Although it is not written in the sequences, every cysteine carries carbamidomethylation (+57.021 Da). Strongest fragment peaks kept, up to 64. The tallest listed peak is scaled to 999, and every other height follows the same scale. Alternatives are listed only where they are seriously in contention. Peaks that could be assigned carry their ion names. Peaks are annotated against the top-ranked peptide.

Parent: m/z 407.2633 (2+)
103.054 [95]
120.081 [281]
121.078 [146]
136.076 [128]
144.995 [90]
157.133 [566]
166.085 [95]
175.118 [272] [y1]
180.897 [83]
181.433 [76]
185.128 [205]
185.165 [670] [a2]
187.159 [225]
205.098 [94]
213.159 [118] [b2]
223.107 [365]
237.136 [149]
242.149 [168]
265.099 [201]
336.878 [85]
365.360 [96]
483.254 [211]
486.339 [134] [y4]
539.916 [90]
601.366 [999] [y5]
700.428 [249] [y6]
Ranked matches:
1) IVDVLVR - probable
Mods: none | Mass error: +0.1 ppm | Share of listed intensity explained: 41% | Bond coverage: 4 of 6 | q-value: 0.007 | Measured neutral mass: 812.512 Da | Order taken from the database: V4-V6

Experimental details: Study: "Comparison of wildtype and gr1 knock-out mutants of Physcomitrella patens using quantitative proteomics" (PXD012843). Sampled organism(s): Physcomitrium patens. Sample conditions: material: protonema; treatment: low light; mixed genotypes: wild type background (plastid roGFP2 sensor line) and gr1 knockout. Digestion was done with trypsin. Fragmentation was carried out by HCD, with Q Exactive as the instrument.